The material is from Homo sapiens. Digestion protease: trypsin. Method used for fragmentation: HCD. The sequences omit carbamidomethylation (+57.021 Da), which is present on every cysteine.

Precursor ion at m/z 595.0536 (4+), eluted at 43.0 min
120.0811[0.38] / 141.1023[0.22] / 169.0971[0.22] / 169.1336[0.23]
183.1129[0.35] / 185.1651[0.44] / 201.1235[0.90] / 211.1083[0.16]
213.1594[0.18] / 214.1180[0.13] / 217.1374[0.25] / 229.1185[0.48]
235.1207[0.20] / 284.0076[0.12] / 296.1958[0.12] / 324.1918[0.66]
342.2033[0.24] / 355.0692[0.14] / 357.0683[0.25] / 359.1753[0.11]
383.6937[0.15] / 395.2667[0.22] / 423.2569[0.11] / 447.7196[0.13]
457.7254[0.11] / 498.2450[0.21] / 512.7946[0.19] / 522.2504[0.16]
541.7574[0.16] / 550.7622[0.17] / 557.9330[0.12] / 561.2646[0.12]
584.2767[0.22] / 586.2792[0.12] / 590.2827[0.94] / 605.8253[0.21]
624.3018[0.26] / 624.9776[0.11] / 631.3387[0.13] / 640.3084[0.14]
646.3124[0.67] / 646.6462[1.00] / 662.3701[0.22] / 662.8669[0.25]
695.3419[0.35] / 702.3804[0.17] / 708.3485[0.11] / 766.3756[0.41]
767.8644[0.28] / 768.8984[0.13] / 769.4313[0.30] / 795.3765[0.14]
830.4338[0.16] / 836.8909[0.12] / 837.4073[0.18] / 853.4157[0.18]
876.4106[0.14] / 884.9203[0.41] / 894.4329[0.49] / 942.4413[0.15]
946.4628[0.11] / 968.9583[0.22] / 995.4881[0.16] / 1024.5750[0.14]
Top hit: EVLVPAPHSAFSFTGAAASM[Oxidation]KDK
Conf.: very high, 99%
Theoretical neutral mass: 2376.1784 Da | Matched intensity: 66% | Bonds covered: 12 of 22 | Protein match: PR domain zinc finger protein 1 (PRDM1, O75626) | Residues: 486-508 | Measured neutral mass: 2376.185 Da
Ion assignments: {"120.0811": "immonium F", "141.1023": "int PA-CO", "169.0971": "int PA", "185.1651": "int VL-CO", "201.1235": "a2", "211.1083": "b2-H2O", "213.1594": "int VL", "214.1180": "int AAA", "229.1185": "b2", "235.1207": "int PH", "324.1918": "b3-H2O", "342.2033": "b3", "383.6937": "y7++", "423.2569": "b4-H2O", "447.7196": "y9++", "498.2450": "y10++", "557.9330": "y16+++", "590.2827": "y17+++", "624.3018": "y5", "631.3387": "y6-CH4SO", "646.3124": "y19+++", "646.6462": "y19+++ isotope", "695.3419": "y6", "702.3804": "y7-CH4SO", "766.3756": "y7", "767.8644": "y15++", "830.4338": "y9-CH4SO", "837.4073": "y8", "884.9203": "y17++", "894.4329": "y9", "968.9583": "y19++", "995.4881": "y10"}